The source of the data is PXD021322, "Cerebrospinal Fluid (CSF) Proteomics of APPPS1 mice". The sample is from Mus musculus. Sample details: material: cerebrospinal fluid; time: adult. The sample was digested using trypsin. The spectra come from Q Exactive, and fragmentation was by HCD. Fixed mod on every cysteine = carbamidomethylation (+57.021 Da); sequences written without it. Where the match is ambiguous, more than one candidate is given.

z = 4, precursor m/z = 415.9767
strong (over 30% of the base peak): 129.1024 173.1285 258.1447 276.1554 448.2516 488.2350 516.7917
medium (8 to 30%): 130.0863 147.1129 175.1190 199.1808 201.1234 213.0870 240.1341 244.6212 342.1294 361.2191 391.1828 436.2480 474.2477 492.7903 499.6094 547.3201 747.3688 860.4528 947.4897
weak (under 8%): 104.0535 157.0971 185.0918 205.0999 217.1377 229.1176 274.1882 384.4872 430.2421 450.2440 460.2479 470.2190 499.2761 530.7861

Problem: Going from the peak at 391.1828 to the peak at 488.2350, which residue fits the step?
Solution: The spacing comes out at 97.0522. That corresponds to proline (P), residue mass 97.0528.

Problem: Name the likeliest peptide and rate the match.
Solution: SIKEKETMIIPDEK, probability 99%

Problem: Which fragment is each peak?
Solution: 104.0535: M immonium, 129.1024: y1-H2O, 130.0863: y1-NH3, 147.1129: y1, 173.1285: a2, 185.0918: internal PD-CO, 201.1234: b2, 213.0870: internal PD, 244.6212: y4²⁺, 258.1447: y2-H2O, 276.1554: y2, 342.1294: internal PDE, 391.1828: y3, 474.2477: b8²⁺, 488.2350: y4, 530.7861: b9²⁺, 947.4897: b8

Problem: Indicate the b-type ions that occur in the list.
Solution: b2, b8 and b9.

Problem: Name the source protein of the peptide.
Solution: Mimecan (Ogn, Q62000), residues 56 to 69.

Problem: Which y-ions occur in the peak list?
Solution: y1, y2, y3 and y4.